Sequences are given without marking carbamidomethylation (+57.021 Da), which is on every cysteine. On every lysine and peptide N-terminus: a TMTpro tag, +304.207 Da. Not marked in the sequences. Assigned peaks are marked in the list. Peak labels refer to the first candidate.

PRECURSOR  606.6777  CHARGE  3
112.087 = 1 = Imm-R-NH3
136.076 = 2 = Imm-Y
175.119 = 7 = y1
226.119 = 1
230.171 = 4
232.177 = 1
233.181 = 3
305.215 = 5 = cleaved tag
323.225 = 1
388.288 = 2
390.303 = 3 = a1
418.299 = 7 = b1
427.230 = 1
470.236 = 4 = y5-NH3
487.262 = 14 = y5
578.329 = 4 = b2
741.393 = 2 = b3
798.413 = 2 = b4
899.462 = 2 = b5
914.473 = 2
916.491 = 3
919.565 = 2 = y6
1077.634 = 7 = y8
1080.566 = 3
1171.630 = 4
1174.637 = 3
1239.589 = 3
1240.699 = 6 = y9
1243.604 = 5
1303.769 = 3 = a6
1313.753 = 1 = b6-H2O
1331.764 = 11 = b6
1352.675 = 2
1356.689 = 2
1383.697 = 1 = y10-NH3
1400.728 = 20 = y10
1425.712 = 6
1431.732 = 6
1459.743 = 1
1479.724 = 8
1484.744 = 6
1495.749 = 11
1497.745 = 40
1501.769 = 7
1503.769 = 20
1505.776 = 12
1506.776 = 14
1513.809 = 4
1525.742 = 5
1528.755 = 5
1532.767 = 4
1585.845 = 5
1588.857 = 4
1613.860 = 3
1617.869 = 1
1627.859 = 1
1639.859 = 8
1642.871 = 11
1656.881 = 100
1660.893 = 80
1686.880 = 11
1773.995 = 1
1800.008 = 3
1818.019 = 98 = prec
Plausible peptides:
- ICYGTKPGASR	0.99
Mods: only the fixed ones | Elemental formula: C67[13C]14H134N18[15N]4O22S | Calculated mass: 1817.0115 Da | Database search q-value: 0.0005 | Order taken from the database: P7-S10

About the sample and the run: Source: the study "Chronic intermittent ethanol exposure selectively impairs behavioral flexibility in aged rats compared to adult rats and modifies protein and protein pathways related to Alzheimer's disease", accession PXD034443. Taxonomy: Rattus norvegicus. Proteolysis was carried out with trypsin. Spectra were acquired on Q Exactive HF.